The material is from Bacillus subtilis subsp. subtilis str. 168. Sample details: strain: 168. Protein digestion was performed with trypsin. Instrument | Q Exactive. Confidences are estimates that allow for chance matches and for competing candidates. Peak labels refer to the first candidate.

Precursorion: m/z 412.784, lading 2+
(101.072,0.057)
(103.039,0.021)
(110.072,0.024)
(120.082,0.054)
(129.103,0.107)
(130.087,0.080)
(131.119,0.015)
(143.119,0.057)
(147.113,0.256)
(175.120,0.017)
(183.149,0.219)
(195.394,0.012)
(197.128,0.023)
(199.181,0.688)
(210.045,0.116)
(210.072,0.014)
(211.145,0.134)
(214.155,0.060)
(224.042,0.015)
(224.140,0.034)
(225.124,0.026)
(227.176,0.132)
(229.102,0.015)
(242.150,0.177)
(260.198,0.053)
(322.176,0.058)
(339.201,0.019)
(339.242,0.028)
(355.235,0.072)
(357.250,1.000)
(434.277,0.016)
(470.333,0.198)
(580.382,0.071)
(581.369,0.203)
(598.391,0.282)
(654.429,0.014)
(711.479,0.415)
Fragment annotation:
m/z 147.113: y1
m/z 260.198: y2
m/z 357.250: y3
m/z 470.333: y4
m/z 598.391: y5
m/z 711.479: y6
m/z 227.176: b2
m/z 355.235: b3
m/z 129.103: y1-H2O
m/z 130.087: y1-NH3
m/z 339.242: y3-H2O
m/z 581.369: y5-NH3
m/z 199.181: a2
m/z 183.149: int. LP-CO
m/z 211.145: int. LP
m/z 214.155: int. LQ-CO
m/z 242.150: int. LQ
m/z 339.201: int. QLP
m/z 101.072: immonium Q
Best candidate: ILQLPIK (very strong)
PTMs: none; Theoretical neutral mass: 823.5531 Da; Bond coverage: 6 of 6; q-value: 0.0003; Protein match: Homoserine dehydrogenase (hom, P19582); Organism: Bacillus subtilis; Residues the ladder does not order: none